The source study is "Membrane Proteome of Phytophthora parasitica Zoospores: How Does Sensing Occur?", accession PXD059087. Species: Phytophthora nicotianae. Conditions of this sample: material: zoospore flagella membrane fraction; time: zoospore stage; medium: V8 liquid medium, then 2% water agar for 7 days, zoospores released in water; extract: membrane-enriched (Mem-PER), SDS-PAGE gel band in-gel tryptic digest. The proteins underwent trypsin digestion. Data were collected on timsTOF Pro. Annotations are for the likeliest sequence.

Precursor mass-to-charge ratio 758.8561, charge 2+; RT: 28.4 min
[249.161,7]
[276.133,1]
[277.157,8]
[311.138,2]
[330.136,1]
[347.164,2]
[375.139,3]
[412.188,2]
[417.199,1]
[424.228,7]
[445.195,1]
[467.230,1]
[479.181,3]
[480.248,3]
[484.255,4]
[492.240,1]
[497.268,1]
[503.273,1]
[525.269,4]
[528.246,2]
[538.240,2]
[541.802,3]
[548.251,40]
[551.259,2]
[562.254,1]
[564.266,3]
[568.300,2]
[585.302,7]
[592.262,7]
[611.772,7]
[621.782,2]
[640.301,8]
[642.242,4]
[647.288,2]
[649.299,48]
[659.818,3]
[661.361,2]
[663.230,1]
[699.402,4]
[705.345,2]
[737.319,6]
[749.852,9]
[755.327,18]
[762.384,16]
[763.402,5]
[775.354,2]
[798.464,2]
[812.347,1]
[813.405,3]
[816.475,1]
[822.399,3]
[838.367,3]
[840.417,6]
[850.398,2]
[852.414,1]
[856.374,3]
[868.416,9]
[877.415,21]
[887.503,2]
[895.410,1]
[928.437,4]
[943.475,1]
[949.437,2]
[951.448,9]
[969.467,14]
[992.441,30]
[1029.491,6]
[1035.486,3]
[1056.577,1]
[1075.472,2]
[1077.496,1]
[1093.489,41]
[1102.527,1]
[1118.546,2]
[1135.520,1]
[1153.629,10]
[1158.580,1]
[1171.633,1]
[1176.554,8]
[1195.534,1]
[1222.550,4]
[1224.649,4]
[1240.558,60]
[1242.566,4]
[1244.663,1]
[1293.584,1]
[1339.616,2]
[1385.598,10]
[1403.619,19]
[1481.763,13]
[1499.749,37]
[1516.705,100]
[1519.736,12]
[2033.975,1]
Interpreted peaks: 548.251 is y4+ | 649.299 is y5+ +T | 762.384 is y6+ +I | 877.415 is y7+ +D | 992.441 is y8+ +D | 1093.489 is y9+ +T | 1240.558 is y10+ +F | 1403.619 is y11+ +Y | 277.157 is b2+ +IY | 424.228 is b3+ +F | 525.269 is b4+ +T | 640.301 is b5+ +D | 755.327 is b6+ +D | 868.416 is b7+ +I | 969.467 is b8+ +T | 484.255 is y4-CH4SO+ | 585.302 is y5-CH4SO+ | 928.437 is y8-CH4SO+ | 1029.491 is y9-CH4SO+ | 1075.472 is y9-H2O+ | 538.240 is y9-H2O++ | 1176.554 is y10-CH4SO+ | 1222.550 is y10-H2O+ | 611.772 is y10-H2O++ | 1339.616 is y11-CH4SO+ | 1385.598 is y11-H2O+ | 737.319 is b6-H2O+ | 850.398 is b7-H2O+ | 951.448 is b8-H2O+ | 249.161 is a2+ | 840.417 is a7+ | 749.852 is prec-H2O++ | 1516.705 is prec+ | 311.138 is YF internal | 412.188 is YFT internal | 445.195 is TDDI internal | 479.181 is FTDD internal
ID: IYFTDDITPEM(+15.99)R
Confidence: high, 99%
Modified residues: oxidation on M11
Molecular formula: C67H101N15O23S
Calculated monoisotopic mass: 1515.6915 Da
Explained intensity: 75%
Cleavages seen: 8 of 11
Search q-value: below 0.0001
From protein: Crt 1 (AM587_10017487, W2JHA0)
Protein positions: 65-76
Protein's organism: Phytophthora nicotianae
Stretches of unproven order: P9-R12